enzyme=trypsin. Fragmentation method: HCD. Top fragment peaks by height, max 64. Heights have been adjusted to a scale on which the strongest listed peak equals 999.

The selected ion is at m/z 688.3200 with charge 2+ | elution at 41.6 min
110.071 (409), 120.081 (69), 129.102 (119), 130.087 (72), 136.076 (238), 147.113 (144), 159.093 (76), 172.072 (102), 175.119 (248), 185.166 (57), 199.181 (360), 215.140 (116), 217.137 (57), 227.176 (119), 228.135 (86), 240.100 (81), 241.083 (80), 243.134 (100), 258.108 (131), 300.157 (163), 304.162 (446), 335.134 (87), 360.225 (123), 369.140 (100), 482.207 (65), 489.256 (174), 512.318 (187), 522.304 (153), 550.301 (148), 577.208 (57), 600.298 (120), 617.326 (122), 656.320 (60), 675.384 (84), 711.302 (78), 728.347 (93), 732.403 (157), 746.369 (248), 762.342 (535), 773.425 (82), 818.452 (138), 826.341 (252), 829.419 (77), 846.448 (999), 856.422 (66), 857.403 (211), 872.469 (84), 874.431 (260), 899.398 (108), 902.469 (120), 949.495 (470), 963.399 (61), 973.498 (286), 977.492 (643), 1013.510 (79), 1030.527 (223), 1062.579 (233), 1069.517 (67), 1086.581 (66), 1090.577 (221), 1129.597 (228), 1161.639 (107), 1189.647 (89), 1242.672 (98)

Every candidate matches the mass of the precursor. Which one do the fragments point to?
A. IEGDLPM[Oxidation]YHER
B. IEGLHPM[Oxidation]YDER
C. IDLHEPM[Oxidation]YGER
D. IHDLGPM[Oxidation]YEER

Option B: IEGLHPM[Oxidation]YDER.

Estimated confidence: probable
Matched peaks: 110.071 = H immonium | 136.076 = Y immonium | 175.119 = y1 | 215.140 = a2 | 243.134 = b2 | 300.157 = b3 | 304.162 = y2 | 482.207 = y7^2 | 522.304 = a5 | 550.301 = b5 | 656.320 = prec-64^2 | 762.342 = y6-64 | 826.341 = y6 | 899.398 = y7-64 | 963.399 = y7